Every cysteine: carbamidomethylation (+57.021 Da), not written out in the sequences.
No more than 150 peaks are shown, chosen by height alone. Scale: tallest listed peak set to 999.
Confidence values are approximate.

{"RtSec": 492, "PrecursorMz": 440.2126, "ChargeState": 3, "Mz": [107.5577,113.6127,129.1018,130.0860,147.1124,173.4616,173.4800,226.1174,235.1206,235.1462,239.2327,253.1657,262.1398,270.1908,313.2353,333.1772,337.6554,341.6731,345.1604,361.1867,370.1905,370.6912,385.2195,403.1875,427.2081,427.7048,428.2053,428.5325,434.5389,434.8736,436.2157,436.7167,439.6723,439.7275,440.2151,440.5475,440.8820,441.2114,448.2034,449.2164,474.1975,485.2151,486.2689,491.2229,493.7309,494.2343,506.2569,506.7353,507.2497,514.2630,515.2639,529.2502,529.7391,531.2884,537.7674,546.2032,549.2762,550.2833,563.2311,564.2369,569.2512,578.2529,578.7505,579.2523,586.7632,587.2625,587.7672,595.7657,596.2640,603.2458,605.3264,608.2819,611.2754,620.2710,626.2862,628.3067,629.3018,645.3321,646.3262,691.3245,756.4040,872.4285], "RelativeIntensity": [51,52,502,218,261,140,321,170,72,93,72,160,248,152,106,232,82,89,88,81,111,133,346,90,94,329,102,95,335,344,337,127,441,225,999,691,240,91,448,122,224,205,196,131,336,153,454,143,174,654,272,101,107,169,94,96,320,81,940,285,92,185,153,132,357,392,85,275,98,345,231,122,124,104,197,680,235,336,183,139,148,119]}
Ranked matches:
1) LRDENKDDADK [99%]
Modified residues: none
Calculated monoisotopic mass: 1317.6161 Da
Protein: Acetyl-CoA/biotin carboxylase (cut6, B6K3W9)
Location: 982-992
Order not shown by the fragments: L1-R2
Identified fragments: 147.1124 y1, 262.1398 y2, 333.1772 y3, 448.2034 y4, 563.2311 y5, 691.3245 y6, 403.1875 y7(2+), 270.1908 b2, 385.2195 b3, 514.2630 b4, 628.3067 b5, 756.4040 b6, 436.2157 b7(2+), 493.7309 b8(2+), 529.2502 b9(2+), 586.7632 b10(2+), 129.1018 y1-H2O, 130.0860 y1-NH3, 546.2032 y5-NH3, 337.6554 y6-NH3(2+), 253.1657 b2-NH3, 611.2754 b5-NH3, 370.1905 b6-NH3(2+), 427.2081 b7-H2O(2+), 427.7048 b7-NH3(2+), 485.2151 b8-NH3(2+), 578.2529 b10-NH3(2+), 486.2689 a4, 434.5389 precursor-NH3(3+), 440.2151 precursor(3+), 428.2053 b7-NH3(2+) M+1, 434.8736 precursor-NH3(3+) M+1, 436.7167 b7(2+) M+1, 440.5475 precursor(3+) M+1, 440.8820 precursor(3+) M+2, 494.2343 b8(2+) M+1, 515.2639 b4 M+1, 564.2369 y5 M+1, 578.7505 b10-NH3(2+) M+1, 579.2523 b10-NH3(2+) M+2, 587.2625 b10(2+) M+1, 587.7672 b10(2+) M+2

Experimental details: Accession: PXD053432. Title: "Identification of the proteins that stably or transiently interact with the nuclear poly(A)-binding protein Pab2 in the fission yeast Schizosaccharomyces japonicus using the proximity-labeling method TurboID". Sample source (organism): Schizosaccharomyces japonicus. Proteolysis: trypsin. Peptides were fragmented with HCD and the spectra were recorded on Orbitrap Fusion.